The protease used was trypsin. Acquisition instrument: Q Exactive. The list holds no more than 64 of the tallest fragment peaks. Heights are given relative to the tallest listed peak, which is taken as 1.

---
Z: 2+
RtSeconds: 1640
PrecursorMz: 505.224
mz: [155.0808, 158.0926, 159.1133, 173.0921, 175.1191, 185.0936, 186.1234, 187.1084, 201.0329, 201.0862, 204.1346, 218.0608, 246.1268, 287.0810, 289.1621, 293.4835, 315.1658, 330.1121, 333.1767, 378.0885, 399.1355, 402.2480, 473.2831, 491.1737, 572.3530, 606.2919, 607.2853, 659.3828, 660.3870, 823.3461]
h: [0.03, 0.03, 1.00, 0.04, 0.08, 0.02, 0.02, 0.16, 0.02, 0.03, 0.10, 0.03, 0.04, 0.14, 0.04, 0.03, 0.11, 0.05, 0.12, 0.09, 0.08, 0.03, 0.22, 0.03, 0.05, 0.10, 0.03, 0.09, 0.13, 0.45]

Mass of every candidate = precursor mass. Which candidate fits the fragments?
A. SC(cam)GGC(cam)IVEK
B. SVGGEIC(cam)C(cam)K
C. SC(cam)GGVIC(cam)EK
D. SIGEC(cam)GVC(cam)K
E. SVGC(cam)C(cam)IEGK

The answer is E. The b and y ion matches total 0 for A, 2 for B, 0 for C, 0 for D and 5 for E.

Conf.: fairly confident
Labelled peaks:
m/z 159.11: a2
m/z 186.12: y2-H2O
m/z 187.11: b2
m/z 204.13: y2
m/z 218.06: GC(cam) internal
m/z 315.17: y3-H2O
m/z 333.18: y3
m/z 378.09: GC(cam)C(cam) internal
m/z 491.17: GC(cam)C(cam)I internal
m/z 606.29: y5
m/z 823.35: y7